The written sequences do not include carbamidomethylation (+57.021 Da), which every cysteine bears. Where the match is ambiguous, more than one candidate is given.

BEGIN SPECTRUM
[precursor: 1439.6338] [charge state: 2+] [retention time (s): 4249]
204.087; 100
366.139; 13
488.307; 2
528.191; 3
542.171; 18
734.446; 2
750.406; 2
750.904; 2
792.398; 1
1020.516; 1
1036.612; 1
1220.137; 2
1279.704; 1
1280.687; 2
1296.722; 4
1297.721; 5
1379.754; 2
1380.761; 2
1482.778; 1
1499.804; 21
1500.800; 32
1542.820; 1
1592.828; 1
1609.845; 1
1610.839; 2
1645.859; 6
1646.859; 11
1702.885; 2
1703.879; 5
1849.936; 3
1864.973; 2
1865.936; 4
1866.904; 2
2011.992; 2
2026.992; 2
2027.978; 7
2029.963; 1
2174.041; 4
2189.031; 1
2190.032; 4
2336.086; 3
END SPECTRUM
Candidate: FNSTLFVDIIK plus an N-glycan near 1582 Da; its composition is open (confidence 90%)
Measured neutral mass: 2877.253 Da
Ions assigned: 488.307 is y4, 734.446 is y6, 792.398 is b7-NH3, 1020.516 is b9-NH3, 204.087 is HexNAc, 366.139 is HexHexNAc, 528.191 is Hex2HexNAc, 750.406 is Y1++, 1296.722 is Y0, 1499.804 is Y1, 1702.885 is Y2, 2026.992 is Y4, 2189.031 is Y5, 750.904 is Y1++ 13C, 1297.721 is Y0 13C, 1500.800 is Y1 13C

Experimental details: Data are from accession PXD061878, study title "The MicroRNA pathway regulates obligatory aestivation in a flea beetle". Sample organism: Psylliodes chrysocephalus. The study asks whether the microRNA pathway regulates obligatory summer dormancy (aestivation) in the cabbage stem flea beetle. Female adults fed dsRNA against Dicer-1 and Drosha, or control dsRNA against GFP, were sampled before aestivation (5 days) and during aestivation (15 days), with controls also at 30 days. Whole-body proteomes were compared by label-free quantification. The sample: material: whole body, adult females (pool of 4). The proteins were cleaved with trypsin. Run on Q Exactive, fragmented with HCD.